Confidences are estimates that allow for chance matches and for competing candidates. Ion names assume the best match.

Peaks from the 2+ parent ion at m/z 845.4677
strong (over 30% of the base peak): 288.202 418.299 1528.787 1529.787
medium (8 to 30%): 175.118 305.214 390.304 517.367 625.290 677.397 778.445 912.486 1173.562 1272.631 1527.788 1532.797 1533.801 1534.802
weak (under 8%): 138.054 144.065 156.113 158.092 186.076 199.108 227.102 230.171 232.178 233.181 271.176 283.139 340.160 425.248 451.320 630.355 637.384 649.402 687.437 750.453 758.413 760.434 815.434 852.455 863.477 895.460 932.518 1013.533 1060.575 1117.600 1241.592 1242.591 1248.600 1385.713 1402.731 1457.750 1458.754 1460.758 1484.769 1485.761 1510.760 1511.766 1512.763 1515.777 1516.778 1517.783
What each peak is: 175.118 y1 +R; 288.202 y2 +L; 630.355 y6; 758.413 y7 +Q; 815.434 y8 +G; 912.486 y9 +P; 1013.533 y10 +T; 1173.562 y11 +C(cam); 1272.631 y12 +V; 418.299 b1 +(tmtpro)-I; 517.367 b2 +V; 677.397 b3 +C(cam); 778.445 b4 +T; 932.518 b6 +PG; 1060.575 b7 +Q; 1117.600 b8 +G; 1402.731 b11 +LGD; 158.092 y1-NH3; 271.176 y2-NH3; 895.460 y9-NH3; 760.434 b4-H2O; 1385.713 b11-NH3; 390.304 a1; 649.402 a3; 750.453 a4; 199.108 TP internal; 283.139 PGQ internal; 340.160 PGQG internal; 305.214 tag ion
Peptide: (tmtpro)-IVC(cam)TPGQGLGDLR 0.99
Modified residues: a TMTpro tag on the N-terminus and carbamidomethylation on C3
Chemical formula: C66[13C]7H125N19[15N]2O22S
Matched intensity: 55%
Cleavages seen: 10 of 12
Protein: Transportin-3 (TNPO3, Q9Y5L0)
Position in protein: 310-322
Protein's organism: Homo sapiens
Measured neutral mass: 1688.921 Da

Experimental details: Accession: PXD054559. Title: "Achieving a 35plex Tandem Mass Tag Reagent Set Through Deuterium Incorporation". Sampled organism(s): Homo sapiens. Sample details: material: cells. The digesting enzyme was trypsin. Which fragmentation method? HCD.